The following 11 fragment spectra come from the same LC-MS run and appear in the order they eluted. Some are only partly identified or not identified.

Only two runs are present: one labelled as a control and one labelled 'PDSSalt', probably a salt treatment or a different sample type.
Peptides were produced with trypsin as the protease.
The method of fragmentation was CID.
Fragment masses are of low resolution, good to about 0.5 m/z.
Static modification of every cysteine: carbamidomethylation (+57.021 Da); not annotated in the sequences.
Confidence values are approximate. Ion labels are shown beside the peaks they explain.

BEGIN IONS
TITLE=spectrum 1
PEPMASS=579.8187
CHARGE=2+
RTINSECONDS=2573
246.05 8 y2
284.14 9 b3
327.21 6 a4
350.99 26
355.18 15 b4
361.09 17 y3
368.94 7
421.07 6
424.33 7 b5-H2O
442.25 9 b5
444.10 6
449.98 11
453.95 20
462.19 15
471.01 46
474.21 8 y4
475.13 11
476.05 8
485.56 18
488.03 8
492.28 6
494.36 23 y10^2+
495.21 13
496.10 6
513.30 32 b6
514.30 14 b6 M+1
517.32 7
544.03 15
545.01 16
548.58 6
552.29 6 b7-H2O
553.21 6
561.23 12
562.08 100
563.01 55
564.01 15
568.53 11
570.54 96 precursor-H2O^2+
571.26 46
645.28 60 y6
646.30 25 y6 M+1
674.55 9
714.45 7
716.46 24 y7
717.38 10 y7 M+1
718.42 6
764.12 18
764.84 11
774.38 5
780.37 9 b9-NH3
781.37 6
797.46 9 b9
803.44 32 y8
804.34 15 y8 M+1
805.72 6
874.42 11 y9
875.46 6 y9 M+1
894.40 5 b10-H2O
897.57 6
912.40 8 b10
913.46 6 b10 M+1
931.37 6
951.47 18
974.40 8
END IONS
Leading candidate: GLLASAGNIDAR via the M+1 peak
Probability: 99%

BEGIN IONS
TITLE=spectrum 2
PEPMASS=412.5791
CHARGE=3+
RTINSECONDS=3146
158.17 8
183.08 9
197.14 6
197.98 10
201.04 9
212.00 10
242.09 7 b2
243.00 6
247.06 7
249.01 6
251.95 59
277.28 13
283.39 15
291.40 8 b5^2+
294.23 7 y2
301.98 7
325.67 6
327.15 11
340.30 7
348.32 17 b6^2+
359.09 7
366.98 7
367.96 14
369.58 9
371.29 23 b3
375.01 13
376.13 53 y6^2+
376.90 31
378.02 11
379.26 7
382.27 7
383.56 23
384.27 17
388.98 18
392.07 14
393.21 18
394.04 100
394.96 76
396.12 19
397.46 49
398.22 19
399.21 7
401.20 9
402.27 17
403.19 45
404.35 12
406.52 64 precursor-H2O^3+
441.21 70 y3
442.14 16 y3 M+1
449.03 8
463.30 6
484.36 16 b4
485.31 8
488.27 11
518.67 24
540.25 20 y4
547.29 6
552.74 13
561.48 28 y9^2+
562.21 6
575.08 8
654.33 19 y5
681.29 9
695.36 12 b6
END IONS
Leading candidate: LKEIPNVFFK via the M+1 peak
Probability: 99%

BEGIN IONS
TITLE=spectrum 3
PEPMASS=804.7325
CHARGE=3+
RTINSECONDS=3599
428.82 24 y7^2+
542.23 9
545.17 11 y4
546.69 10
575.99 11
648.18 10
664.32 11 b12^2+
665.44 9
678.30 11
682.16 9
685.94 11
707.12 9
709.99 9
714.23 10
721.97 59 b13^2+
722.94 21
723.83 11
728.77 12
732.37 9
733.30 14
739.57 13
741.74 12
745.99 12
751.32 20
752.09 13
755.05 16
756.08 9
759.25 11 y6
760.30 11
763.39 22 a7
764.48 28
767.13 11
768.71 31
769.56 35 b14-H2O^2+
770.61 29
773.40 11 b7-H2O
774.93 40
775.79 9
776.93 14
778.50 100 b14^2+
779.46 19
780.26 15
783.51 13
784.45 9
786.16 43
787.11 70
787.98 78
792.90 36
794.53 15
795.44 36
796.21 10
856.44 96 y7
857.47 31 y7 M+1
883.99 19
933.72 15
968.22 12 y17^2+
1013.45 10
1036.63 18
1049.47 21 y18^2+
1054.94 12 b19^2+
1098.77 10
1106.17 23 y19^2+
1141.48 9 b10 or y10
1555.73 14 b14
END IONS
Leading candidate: VTLYQDAHVNEGDLPDVQLER via the M+1 peak
Probability: 99%

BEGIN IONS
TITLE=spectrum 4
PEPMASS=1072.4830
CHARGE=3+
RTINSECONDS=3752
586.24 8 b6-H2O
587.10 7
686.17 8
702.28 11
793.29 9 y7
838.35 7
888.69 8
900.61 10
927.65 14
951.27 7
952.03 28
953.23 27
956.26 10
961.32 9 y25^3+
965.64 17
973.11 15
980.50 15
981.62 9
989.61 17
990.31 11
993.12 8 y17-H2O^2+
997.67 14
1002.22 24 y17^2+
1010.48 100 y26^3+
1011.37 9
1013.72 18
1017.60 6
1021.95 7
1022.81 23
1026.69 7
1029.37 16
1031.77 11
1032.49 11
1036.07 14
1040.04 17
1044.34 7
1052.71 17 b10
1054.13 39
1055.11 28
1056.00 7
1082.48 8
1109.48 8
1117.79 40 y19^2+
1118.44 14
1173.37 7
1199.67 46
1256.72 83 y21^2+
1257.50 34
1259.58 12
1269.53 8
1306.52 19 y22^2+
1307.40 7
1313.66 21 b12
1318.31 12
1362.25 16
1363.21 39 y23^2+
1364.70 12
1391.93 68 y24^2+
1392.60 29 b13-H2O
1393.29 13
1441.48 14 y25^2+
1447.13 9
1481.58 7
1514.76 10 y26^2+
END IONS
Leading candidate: SVFVGNVDYACTPEEVQQHFNSCGTVNR via the M+1 peak
Probability: 70%
Other candidates: SVFVGNVDYACTPEEVQQHFN[Deamidated]SCGTVNR (confidence 15%)
A deamidated peptide is hard to tell from a heavier isotope of the unmodified one.

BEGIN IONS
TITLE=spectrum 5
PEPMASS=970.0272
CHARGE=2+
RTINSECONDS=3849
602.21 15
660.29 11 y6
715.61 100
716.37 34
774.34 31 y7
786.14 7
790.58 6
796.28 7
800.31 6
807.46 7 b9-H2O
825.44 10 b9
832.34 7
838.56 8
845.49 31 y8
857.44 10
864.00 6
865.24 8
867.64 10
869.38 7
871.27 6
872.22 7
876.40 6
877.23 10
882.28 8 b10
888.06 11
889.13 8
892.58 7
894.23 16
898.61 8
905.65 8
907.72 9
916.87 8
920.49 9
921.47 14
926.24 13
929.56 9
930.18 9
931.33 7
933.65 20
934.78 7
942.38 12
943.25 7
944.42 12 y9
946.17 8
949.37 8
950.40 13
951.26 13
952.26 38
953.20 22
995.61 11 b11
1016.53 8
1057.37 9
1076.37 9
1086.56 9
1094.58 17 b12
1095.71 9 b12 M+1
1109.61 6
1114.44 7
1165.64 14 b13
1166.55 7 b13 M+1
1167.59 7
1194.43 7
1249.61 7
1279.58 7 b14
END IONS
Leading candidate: AAQAAALDLGLVANPTESVK
Probability: 90%

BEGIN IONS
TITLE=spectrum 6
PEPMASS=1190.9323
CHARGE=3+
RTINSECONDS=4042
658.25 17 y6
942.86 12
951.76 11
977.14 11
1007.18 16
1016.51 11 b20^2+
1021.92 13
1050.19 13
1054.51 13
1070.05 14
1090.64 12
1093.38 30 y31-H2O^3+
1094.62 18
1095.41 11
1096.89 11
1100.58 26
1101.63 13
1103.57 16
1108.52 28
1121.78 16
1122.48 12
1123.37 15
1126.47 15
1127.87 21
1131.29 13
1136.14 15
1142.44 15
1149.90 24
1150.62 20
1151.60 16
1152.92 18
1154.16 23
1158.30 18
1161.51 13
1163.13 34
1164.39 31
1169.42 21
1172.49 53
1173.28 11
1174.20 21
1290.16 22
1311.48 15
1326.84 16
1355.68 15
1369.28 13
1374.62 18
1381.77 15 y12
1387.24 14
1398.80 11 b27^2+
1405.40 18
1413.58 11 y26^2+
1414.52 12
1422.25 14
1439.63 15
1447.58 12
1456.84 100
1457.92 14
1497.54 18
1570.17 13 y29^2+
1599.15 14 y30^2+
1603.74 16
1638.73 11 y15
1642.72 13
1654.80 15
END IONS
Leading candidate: TTAVGAEIAHSFSSNENTITVGTQHELDPLTTVK via the M+2 peak
Probability: 90%

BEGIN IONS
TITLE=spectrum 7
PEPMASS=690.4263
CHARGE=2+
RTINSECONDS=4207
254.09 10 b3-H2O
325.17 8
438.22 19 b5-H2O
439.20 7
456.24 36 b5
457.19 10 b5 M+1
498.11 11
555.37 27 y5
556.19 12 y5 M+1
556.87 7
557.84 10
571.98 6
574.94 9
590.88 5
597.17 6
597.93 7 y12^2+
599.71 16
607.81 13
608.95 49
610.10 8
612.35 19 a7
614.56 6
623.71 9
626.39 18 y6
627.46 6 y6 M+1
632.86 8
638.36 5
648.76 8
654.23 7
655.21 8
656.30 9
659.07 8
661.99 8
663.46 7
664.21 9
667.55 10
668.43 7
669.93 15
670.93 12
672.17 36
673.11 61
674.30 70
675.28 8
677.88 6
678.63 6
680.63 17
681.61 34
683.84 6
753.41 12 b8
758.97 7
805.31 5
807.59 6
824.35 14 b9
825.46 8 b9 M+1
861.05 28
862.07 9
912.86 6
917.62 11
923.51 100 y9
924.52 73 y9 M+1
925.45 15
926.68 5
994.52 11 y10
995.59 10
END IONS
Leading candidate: ALSLAPSLAGPLLR via the M+1 peak
Probability: 99%

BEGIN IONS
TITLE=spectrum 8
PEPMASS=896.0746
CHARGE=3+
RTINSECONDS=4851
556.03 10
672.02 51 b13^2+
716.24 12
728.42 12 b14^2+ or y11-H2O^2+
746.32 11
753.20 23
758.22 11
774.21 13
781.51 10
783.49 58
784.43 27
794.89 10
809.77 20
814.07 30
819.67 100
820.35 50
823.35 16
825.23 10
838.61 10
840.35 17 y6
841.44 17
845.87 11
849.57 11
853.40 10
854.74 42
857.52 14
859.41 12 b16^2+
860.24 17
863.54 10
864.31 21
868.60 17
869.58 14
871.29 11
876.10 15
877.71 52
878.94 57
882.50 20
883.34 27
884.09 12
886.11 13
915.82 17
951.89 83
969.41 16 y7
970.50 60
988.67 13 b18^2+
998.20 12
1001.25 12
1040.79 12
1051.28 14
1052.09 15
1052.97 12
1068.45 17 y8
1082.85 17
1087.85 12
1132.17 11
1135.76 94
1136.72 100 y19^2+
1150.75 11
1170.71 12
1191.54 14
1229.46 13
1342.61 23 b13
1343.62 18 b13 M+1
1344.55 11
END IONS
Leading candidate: SNNVSAVNEALNELYVEEEDYER
Probability: 90%

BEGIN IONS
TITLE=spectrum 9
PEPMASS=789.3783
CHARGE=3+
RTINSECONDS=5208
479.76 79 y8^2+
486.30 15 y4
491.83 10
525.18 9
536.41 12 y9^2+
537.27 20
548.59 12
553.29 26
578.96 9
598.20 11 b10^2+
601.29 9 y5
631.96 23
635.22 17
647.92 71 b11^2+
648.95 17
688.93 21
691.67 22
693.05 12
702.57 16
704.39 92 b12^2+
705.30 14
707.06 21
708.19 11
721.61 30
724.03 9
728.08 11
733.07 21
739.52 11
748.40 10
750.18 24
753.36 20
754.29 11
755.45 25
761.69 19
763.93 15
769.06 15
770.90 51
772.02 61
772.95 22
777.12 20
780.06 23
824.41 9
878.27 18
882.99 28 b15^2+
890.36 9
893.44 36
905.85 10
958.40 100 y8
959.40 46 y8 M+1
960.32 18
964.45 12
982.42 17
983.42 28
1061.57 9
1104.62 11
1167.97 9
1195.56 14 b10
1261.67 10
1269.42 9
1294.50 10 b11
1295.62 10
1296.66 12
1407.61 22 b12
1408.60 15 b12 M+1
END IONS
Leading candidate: FLQMSDDNPFVIPEMDPTLR via the M+1 peak
Probability: 90%

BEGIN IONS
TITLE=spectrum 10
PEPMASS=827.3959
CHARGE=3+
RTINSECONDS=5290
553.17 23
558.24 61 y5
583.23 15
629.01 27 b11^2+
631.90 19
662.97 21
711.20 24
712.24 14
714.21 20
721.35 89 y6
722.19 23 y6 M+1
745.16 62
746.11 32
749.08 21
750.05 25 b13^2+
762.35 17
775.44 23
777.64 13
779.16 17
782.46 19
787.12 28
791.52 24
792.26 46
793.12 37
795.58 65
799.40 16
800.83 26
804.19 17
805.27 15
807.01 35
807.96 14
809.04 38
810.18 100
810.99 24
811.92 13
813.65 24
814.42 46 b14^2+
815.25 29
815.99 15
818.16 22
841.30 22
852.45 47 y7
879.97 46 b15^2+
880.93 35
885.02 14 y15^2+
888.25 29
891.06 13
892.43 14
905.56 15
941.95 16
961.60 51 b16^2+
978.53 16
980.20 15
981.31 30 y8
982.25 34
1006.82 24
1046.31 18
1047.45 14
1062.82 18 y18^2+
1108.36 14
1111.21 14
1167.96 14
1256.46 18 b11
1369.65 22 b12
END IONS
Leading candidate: ELLLLENDMNALEEMYPQGEK via the M+1 peak
Probability: 90%

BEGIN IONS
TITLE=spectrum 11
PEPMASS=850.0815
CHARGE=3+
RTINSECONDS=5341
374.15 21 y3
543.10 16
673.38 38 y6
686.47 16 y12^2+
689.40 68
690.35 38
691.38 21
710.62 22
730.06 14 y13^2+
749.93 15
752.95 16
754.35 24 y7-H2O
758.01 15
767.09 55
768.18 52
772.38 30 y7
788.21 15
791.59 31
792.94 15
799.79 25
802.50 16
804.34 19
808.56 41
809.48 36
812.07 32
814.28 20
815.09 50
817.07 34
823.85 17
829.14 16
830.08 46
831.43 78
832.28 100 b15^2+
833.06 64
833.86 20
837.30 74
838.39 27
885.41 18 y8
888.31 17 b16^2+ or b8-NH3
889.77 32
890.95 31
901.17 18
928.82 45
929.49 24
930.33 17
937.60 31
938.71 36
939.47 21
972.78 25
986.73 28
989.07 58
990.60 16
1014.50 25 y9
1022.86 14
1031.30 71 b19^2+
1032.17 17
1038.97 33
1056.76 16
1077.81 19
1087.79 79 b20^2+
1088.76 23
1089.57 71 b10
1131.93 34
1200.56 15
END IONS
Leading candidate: EAINSCTEALSIDEELVDALAQR via the M+1 peak
Probability: 90%